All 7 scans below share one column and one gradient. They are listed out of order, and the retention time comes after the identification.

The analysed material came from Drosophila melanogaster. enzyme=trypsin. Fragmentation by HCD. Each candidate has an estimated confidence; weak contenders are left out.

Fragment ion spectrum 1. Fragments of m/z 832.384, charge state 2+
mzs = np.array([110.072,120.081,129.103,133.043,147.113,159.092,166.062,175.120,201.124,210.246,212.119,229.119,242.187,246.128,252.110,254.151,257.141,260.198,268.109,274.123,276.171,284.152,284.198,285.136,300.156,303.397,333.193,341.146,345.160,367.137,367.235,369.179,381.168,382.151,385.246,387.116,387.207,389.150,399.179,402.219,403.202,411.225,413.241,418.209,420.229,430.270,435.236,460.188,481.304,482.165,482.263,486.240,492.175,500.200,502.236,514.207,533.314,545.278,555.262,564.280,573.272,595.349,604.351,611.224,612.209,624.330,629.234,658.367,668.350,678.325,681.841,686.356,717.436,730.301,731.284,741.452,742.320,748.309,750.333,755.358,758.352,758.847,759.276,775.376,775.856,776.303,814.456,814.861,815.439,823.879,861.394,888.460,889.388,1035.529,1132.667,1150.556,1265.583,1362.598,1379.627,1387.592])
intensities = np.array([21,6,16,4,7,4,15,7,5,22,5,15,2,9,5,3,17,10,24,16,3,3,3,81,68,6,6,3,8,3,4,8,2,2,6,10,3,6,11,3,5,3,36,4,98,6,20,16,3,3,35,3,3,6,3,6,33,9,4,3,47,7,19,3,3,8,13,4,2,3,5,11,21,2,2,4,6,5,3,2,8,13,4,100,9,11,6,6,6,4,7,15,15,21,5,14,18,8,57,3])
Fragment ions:
mz,ion
110.07,immonium H
120.08,immonium F
175.12,y1
257.14,a2
285.14,b2
341.15,internal PNE
367.14,internal HND
381.17,b3-H2O
382.15,b3-NH3
399.18,b3
418.21,y3-NH3
435.24,y3
482.17,internal HNDD
492.18,internal NDDF
514.21,b4
564.28,y4
611.22,b5-H2O
612.21,b5-NH3
629.23,b5
678.33,y5
748.31,a6
750.33,y12-NH3^2
758.35,y6-NH3
758.85,y12^2
759.28,b6-NH3
775.38,y6
776.30,b6
861.39,a7
888.46,y7
889.39,b7
1035.53,y8
1150.56,y9
1265.58,y10
1362.60,y11-NH3
1379.63,y11
Sequence: FHNDDFIPNEPYR 99%
Recorded at 88.7 min

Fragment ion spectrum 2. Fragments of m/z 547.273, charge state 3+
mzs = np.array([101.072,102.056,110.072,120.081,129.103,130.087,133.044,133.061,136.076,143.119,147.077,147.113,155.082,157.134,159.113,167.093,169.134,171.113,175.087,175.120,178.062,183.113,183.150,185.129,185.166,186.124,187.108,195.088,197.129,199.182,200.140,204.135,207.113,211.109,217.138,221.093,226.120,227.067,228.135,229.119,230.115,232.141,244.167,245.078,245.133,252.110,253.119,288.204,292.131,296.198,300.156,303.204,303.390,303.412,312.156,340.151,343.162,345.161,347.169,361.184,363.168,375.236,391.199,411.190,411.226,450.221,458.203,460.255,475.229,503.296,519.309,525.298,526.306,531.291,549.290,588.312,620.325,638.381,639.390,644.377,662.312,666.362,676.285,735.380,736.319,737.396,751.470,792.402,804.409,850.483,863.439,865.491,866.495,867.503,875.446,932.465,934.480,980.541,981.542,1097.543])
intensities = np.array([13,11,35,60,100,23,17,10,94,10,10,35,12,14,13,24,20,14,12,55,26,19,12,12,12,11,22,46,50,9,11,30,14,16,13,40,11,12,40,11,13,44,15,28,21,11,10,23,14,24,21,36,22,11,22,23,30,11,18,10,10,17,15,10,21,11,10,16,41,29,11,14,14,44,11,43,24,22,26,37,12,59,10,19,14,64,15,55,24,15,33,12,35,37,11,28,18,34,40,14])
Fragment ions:
mz,ion
102.06,immonium E
110.07,immonium H
120.08,immonium F
136.08,immonium Y
167.09,a2
175.12,y1
195.09,b2
232.14,y2
252.11,b3
345.16,b6-NH3^2
361.18,y3
363.17,internal YAAG
458.20,y4-NH3
475.23,y4
588.31,y5
735.38,y6
792.40,y7
863.44,y8
934.48,y9
1097.54,y10
Sequence: GHGYKYAAGFLNEGR 99%
Recorded at 78.5 min

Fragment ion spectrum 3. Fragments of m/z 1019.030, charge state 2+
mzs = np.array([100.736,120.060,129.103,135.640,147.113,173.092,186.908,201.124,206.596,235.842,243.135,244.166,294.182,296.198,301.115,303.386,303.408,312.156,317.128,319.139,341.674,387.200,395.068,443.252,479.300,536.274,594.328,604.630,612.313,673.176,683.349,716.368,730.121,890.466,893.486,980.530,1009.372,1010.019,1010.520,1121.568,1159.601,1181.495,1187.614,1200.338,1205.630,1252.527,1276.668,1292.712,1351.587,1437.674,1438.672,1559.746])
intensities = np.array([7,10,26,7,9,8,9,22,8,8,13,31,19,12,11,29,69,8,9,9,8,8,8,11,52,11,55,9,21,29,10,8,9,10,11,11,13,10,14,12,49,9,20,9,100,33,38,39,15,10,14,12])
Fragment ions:
mz,ion
129.10,y1-H2O
147.11,y1
201.12,b2
294.18,y2
296.20,b3-H2O
301.12,internal EGN
319.14,internal GNF
387.20,internal SGNK
443.25,b4
479.30,y4
594.33,y5
612.31,internal PQSGNK
893.49,y8
1010.02,prec-H2O^2
1010.52,prec-NH3^2
1187.61,y11-H2O
1205.63,y11
1276.67,y12
Sequence: LSLEGNFAPQSGNKN[Deamidated]GKFK 98%
Recorded at 83.2 min

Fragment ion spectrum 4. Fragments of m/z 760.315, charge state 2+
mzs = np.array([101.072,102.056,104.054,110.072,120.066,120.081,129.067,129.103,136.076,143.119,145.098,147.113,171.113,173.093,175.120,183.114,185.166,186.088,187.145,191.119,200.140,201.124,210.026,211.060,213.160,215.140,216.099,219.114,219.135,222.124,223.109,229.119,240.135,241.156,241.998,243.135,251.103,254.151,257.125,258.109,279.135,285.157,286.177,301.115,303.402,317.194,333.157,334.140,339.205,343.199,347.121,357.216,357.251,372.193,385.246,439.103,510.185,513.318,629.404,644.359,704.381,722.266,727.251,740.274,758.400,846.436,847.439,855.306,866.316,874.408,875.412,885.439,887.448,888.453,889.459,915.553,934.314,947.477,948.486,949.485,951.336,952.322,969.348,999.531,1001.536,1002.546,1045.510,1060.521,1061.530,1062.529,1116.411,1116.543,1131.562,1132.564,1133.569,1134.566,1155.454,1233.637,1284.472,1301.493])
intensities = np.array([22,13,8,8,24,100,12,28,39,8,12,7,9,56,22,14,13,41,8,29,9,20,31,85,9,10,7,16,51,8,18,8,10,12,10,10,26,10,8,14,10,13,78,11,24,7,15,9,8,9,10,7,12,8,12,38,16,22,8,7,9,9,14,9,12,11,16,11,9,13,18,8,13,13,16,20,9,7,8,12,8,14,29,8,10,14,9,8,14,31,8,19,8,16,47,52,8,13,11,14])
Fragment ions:
mz,ion
101.07,immonium Q
102.06,y1-H2O
120.07,y1
120.08,immonium F
136.08,immonium Y
201.12,y2-H2O
219.14,y2
223.11,a2
251.10,b2
285.16,internal GQV
333.16,internal FGQ
347.12,internal SSGD
510.19,b5
722.27,b7-H2O
740.27,b7
855.31,b8
951.34,b9-H2O
952.32,b9-NH3
969.35,b9
1116.41,b10
1284.47,b12-NH3
1301.49,b12
Sequence: YSSGDTEDNFGQVT 99%
Recorded at 79.0 min

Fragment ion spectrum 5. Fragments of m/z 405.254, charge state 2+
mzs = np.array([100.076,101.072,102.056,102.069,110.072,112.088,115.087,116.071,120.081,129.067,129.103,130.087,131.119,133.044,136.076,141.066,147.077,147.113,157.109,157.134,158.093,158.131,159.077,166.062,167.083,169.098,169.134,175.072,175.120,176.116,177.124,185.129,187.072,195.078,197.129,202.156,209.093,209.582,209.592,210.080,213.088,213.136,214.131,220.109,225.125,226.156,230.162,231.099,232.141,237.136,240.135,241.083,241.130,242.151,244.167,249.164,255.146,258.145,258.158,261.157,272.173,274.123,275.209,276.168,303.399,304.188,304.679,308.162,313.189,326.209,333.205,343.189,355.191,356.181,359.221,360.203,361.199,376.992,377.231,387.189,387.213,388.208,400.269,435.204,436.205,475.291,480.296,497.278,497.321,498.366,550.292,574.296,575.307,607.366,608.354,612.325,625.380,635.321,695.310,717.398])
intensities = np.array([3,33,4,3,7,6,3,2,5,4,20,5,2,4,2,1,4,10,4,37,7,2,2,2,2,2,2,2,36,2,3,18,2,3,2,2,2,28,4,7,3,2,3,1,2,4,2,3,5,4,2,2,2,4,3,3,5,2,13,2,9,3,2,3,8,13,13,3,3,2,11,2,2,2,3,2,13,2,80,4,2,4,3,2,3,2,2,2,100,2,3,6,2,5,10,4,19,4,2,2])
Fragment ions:
mz,ion
101.07,immonium Q
112.09,immonium R-NH3
157.11,y1-H2O
157.13,a2
158.09,y1-NH3
175.12,y1
185.13,b2
249.16,y4^2
255.15,y2-NH3
261.16,b5-NH3^2
272.17,y2
304.68,y5-NH3^2
313.19,b3
400.27,y3
480.30,y4-NH3
497.32,y4
608.35,y5-NH3
625.38,y5
Sequence: ALQPKPR 98%
Recorded at 36.6 min

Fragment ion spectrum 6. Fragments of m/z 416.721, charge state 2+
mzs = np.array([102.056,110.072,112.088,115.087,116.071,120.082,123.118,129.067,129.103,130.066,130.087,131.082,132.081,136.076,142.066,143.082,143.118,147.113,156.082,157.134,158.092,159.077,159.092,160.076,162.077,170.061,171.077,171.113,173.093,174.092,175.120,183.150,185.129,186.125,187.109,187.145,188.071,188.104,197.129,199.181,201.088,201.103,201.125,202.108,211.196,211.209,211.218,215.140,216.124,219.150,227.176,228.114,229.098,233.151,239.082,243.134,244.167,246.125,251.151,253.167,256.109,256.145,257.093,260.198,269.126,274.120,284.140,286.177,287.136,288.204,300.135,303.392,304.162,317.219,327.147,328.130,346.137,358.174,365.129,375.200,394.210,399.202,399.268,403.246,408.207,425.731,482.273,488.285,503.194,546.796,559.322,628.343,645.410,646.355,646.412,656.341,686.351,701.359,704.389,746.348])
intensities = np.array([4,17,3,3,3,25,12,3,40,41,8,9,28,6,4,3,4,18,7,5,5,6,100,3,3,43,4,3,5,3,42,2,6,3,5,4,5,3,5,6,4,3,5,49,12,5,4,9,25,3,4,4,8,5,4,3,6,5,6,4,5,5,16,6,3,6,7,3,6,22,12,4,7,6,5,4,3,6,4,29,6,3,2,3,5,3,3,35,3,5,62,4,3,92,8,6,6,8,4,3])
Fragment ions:
mz,ion
102.06,immonium E
112.09,immonium R-NH3
158.09,y1-NH3
159.09,immonium W
175.12,y1
246.13,a2
256.11,b2-H2O
274.12,b2
287.14,y2-NH3
304.16,y2
327.15,b3-H2O
358.17,y3-NH3
375.20,y3
408.21,prec-NH3^2
488.29,y4
559.32,y5
628.34,y6-H2O
646.36,y6
Sequence: WSALAER 99%
Recorded at 69.1 min

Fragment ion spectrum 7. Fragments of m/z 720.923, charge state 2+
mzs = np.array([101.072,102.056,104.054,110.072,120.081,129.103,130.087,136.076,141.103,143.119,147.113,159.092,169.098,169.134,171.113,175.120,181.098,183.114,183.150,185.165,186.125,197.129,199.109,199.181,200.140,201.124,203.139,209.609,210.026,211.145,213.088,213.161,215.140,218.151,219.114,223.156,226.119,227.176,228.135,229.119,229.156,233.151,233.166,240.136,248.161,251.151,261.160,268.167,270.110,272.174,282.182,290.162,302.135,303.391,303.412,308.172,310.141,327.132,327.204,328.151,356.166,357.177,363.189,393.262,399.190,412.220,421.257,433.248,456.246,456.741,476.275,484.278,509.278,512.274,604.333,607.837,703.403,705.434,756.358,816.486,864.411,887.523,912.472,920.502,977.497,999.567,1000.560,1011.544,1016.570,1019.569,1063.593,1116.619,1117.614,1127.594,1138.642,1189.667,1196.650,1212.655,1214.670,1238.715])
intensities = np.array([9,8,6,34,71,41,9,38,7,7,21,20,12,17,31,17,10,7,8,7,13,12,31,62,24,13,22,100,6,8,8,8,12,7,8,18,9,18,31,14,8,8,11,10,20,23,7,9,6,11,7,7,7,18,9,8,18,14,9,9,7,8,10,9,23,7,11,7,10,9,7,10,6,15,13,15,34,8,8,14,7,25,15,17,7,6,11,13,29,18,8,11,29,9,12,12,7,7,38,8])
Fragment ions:
mz,ion
101.07,immonium Q
102.06,immonium E
129.10,y1-H2O
130.09,y1-NH3
147.11,y1
199.18,a2
227.18,b2
248.16,y2
302.14,internal TEA
310.14,internal PTE-H2O
328.15,internal PTE
357.18,internal QLD
363.19,y3
399.19,internal PTEA
456.25,internal VQLD
476.28,y4
512.27,internal PTEAI
604.33,y5
607.84,y11^2
703.40,y6
816.49,y7
887.52,y8
1016.57,y9
1117.61,y10
1196.65,y11-H2O
1214.67,y11
Sequence: LIPTEAIVQLDTK 99%
Recorded at 111.9 min